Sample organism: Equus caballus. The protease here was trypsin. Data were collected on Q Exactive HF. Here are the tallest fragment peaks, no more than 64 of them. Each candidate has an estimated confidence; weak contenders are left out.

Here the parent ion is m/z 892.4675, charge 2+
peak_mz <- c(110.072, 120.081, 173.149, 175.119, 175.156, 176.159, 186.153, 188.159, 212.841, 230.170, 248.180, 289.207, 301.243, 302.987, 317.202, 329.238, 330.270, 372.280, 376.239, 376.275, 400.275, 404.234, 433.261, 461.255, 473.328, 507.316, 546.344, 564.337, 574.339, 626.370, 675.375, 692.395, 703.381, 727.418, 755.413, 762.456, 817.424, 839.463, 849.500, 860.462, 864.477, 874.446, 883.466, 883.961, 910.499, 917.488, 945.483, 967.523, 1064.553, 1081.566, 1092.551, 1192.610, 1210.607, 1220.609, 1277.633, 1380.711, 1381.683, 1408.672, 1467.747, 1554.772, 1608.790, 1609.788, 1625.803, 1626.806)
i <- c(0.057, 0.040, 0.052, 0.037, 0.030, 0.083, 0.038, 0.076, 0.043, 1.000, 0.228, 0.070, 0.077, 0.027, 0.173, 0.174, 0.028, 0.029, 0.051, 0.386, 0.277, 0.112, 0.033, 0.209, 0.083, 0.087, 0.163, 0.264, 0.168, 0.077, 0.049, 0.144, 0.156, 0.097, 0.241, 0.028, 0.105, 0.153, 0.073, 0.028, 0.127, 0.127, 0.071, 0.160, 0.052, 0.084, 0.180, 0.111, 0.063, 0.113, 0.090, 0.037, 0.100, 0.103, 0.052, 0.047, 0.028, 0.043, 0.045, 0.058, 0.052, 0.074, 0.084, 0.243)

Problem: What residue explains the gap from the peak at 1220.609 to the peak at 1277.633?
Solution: Difference 57.024, in line with glycine (G) (residue mass 57.021).

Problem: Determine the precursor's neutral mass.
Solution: 1782.920 Da, obtained as 2 × (m/z − 1.00728).

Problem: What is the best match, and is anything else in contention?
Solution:
  (tmt)-SSGIENGAFQGMK(tmt) (0.99)

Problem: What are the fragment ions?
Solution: y1 at 376.275, y2 at 507.316, y3 at 564.337, y4 at 692.395, y5 at 839.463, y6 at 910.499, y7 at 967.523, y8 at 1081.566, y9 at 1210.607, y11 at 1380.711, y12 at 1467.747, b1 at 317.202, b2 at 404.234, b3 at 461.255, b4 at 574.339, b5 at 703.381, b6 at 817.424, b7 at 874.446, b8 at 945.483, b9 at 1092.551, b10 at 1220.609, b11 at 1277.633, b12 at 1408.672, y4-NH3 at 675.375, a1 at 289.207, a2 at 376.239, a3 at 433.261, a4 at 546.344, a8 at 917.488, a9 at 1064.553, a10 at 1192.610, prec-H2O++ at 883.466, prec-NH3++ at 883.961, imm. F at 120.081, whole tag at 230.170

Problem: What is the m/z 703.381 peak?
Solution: m/z 703.381 is due to b5, that is, the first 5 residues (SSGIE), charge 1+.